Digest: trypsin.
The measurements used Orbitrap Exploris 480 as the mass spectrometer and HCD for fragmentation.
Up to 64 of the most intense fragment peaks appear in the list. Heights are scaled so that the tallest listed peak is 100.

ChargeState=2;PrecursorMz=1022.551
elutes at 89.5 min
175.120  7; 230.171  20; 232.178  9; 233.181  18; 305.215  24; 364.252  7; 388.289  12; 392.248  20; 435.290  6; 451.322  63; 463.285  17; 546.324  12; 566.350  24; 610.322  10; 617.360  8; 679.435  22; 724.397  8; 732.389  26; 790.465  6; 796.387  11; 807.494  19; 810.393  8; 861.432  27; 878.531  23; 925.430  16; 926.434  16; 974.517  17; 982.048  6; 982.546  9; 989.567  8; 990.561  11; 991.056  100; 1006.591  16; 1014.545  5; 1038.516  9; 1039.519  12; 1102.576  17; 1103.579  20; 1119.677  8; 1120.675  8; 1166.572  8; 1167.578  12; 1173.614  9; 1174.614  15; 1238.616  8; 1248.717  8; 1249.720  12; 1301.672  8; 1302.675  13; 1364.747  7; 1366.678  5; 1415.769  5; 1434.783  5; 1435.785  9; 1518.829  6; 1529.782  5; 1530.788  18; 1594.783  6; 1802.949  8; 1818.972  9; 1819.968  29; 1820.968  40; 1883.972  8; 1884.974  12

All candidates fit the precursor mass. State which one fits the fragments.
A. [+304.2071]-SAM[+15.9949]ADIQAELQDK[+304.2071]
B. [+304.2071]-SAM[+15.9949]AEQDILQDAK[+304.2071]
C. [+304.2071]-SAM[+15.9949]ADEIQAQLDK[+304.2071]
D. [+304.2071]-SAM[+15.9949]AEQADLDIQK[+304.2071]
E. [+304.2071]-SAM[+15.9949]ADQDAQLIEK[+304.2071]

Option C.

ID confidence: 0.99
Fragment annotation: 451.322 y1; 566.350 y2; 679.435 y3; 807.494 y4; 878.531 y5; 1006.591 y6; 1119.677 y7; 1248.717 y8; 1434.783 y10; 392.248 b1; 463.285 b2; 610.322 b3; 796.387 b5; 925.430 b6; 1038.516 b7; 1166.572 b8; 790.465 y4-NH3; 989.567 y6-NH3; 546.324 b3-CH4SO; 617.360 b4-CH4SO; 732.389 b5-CH4SO; 861.432 b6-CH4SO; 974.517 b7-CH4SO; 1102.576 b8-CH4SO; 1173.614 b9-CH4SO; 1301.672 b10-CH4SO; 1529.782 b12-CH4SO; 364.252 a1; 435.290 a2; 305.215 whole tag; 926.434 b6 M+1; 1103.579 b8-CH4SO M+1; 1120.675 y7 M+1; 1435.785 y10 M+1